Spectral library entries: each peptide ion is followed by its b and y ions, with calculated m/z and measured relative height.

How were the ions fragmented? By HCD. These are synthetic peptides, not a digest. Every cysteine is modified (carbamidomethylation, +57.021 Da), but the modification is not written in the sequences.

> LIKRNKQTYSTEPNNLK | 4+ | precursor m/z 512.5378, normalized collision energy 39
BEGIN PEAKS
585.3355,100.0 [y5]
293.1714,27.0 [y5(2+)]
147.1128,20.0 [y1]
488.2827,17.0 [y4]
374.2398,14.0 [y3]
260.1969,7.0 [y2]
714.3781,7.0 [y6]
815.4258,6.0 [y7]
902.4578,4.0 [y8]
573.3431,3.0 [b9(2+)]
227.1754,2.0 [b2]
441.2876,2.0 [b7(2+)]
491.8115,2.0 [b8(2+)]
616.8591,2.0 [b10(2+)]
1065.5211,2.0 [y9]
1166.5688,2.0 [y10]
667.3830,1.0 [b11(2+)]
END PEAKS

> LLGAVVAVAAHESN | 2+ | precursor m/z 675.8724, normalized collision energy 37
BEGIN PEAKS
284.1969,100.0 [b3]
486.1943,89.0 [y4]
227.1754,63.0 [b2]
355.2340,39.0 [b4]
628.2686,33.0 [y6]
557.2314,32.0 [y5]
798.3741,30.0 [y8]
897.4424,26.0 [y9]
727.3369,21.0 [y7]
1124.5695,17.0 [y12]
454.3024,14.0 [b5]
996.5109,11.0 [y10]
133.0608,7.0 [y1]
349.1354,4.0 [y3]
1237.6536,3.0 [y13]
553.3708,2.0 [b6]
624.4079,2.0 [b7]
1067.5480,2.0 [y11]
END PEAKS

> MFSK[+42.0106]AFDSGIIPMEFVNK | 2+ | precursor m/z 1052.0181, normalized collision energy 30
BEGIN PEAKS
864.4284,100.0 [y7]
977.5125,22.0 [y8]
261.1557,15.0 [y2]
507.2926,14.0 [y4]
1349.6770,13.0 [y12]
279.1162,11.0 [b2]
1147.6180,11.0 [y10]
1496.7454,11.0 [y13]
607.2908,10.0 [b5]
360.2242,9.0 [y3]
1234.6500,9.0 [y11]
1567.7825,8.0 [y14]
636.3351,7.0 [y5]
1090.5966,6.0 [y9]
536.2537,5.0 [b4]
1126.5238,4.0 [b10]
869.3862,3.0 [b7]
1013.4397,3.0 [b9]
1239.6078,3.0 [b11]
147.1128,2.0 [y1]
767.3756,2.0 [y6]
956.4182,2.0 [b8]
754.3593,1.0 [b6]
END PEAKS

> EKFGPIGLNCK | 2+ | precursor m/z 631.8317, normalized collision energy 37
BEGIN PEAKS
591.2919,100.0 [y5]
421.1864,73.7 [y3]
307.1435,59.2 [y2]
858.4502,56.6 [y8]
405.2133,43.4 [b3]
801.4287,42.1 [y7]
1005.5186,36.8 [y9]
258.1448,21.1 [b2]
534.2704,19.7 [y4]
147.1128,13.2 [y1]
704.3760,13.2 [y6]
401.2180,9.2 [y7(2+)]
567.3104,7.9 [y10(2+)]
462.2347,6.6 [b4]
672.3715,1.3 [b6]
END PEAKS

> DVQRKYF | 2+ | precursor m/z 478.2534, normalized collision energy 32
BEGIN PEAKS
741.4042,100.0 [y5]
166.0863,89.0 [y1]
627.3573,86.0 [b5]
395.7140,71.0 [b6(2+)]
420.7400,42.0 [y6(2+)]
613.3456,22.0 [y4]
215.1026,21.0 [b2]
329.1496,17.0 [y2]
371.2057,12.0 [y5(2+)]
499.2623,9.0 [b4]
457.2445,6.0 [y3]
END PEAKS